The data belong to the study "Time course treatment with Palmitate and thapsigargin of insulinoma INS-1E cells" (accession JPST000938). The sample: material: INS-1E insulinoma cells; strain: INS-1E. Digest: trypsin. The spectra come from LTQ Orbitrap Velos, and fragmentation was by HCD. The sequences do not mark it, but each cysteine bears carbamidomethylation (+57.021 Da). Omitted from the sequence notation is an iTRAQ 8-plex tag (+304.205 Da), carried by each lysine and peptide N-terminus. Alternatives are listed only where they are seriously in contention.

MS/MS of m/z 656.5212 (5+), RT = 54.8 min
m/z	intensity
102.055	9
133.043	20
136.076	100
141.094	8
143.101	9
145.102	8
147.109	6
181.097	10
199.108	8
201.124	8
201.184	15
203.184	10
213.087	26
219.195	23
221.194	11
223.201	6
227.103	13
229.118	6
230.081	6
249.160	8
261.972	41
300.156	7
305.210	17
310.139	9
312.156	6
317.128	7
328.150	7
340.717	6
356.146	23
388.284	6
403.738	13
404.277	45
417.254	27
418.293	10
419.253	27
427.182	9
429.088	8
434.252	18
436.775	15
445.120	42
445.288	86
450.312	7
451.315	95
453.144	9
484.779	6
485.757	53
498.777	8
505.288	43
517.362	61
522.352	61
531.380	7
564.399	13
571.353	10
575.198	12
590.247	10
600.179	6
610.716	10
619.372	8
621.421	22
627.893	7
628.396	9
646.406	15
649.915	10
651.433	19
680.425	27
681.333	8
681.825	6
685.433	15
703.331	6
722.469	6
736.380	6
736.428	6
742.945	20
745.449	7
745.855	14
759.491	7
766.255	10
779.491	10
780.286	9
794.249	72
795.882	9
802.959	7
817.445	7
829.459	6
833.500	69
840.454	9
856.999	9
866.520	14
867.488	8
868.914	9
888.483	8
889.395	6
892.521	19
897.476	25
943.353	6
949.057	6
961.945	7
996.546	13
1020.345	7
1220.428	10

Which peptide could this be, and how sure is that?
  VLYCGVCSLPTEYCEYM[+15.9949]PDVAK | firm, 99%

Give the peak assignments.
102.055 [immonium E]; 133.043 [immonium C(cam)]; 136.076 [immonium Y]; 305.210 [whole tag]; 310.139 [internal PTE-H2O]; 312.156 [internal PDV]; 317.128 [internal CGV]; 328.150 [internal PTE]; 404.277 [b_1]; 417.254 [y_5++]; 451.315 [y_1]; 453.144 [internal EYC]; 517.362 [b_2]; 522.352 [y_2]; 600.179 [internal CEYM[+15.9949]]; 621.421 [y_3]; 680.425 [b_3]; 780.286 [internal PTEYCE]; 833.500 [y_5]; 840.454 [b_4]; 897.476 [b_5]; 961.945 [y_13++]; 996.546 [b_6]

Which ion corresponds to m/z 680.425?
m/z: 680.425 | Ion: b_3 | Description: the first 3 residues (VLY), charge 1+

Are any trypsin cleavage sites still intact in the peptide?
None.

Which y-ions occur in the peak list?
y1, y2, y3, y5 and y13.

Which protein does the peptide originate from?
Density-regulated protein (Denr, B0BNB2, Rattus norvegicus), residues 27 to 48.